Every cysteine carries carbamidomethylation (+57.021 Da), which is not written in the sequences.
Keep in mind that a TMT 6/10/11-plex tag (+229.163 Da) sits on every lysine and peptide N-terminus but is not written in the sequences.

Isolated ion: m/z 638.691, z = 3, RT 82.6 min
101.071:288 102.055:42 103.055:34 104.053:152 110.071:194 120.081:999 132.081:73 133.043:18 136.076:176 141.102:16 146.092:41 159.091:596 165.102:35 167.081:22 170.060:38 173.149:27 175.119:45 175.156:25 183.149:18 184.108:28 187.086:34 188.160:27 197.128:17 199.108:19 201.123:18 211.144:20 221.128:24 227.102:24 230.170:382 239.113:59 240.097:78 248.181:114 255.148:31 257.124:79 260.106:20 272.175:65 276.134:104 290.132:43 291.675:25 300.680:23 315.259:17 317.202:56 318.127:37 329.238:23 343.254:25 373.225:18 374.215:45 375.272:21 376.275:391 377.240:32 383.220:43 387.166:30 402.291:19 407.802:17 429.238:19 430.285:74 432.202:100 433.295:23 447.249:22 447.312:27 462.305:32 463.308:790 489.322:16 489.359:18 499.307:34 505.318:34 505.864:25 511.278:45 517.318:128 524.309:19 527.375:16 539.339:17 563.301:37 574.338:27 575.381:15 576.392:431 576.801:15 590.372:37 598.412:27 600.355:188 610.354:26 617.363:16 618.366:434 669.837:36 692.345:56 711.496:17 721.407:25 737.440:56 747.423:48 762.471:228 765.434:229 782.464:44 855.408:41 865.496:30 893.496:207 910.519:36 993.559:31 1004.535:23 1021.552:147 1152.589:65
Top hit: SLSTFQQMWISK [99%]
Formula: C82[13C]8H142N18[15N]2O23S
Intensity explained: 72%
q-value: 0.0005
Precursor neutral mass: 1913.051 Da
Peptide ends: one end was not made by the enzyme
Residues the ladder does not order: none
Fragment assignments: 101.071 = immonium Q, 104.053 = immonium M, 120.081 = immonium F, 159.091 = immonium W, 201.123 = int(LS), 230.170 = whole tag, 257.124 = int(QQ), 260.106 = int(QM), 276.134 = int(FQ), 290.132 = int(MW-CO), 317.202 = b1, 318.127 = int(MW), 373.225 = y4-NH3^2, 376.275 = y1, 402.291 = a2, 430.285 = b2, 463.308 = y2, 489.322 = a3, 499.307 = b3-H2O, 517.318 = b3, 576.392 = y3, 590.372 = a4, 600.355 = b4-H2O, 618.366 = b4, 737.440 = a5, 747.423 = b5-H2O, 762.471 = y4, 765.434 = b5, 865.496 = a6, 893.496 = b6, 993.559 = a7, 1021.552 = b7, 1152.589 = b8

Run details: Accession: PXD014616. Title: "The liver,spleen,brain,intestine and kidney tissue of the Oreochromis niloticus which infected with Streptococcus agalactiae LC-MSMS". Sample species: Oreochromis niloticus niloticus. The sample: fraction: 10. The proteins underwent trypsin digestion. Recorded with HCD fragmentation (instrument: Q Exactive).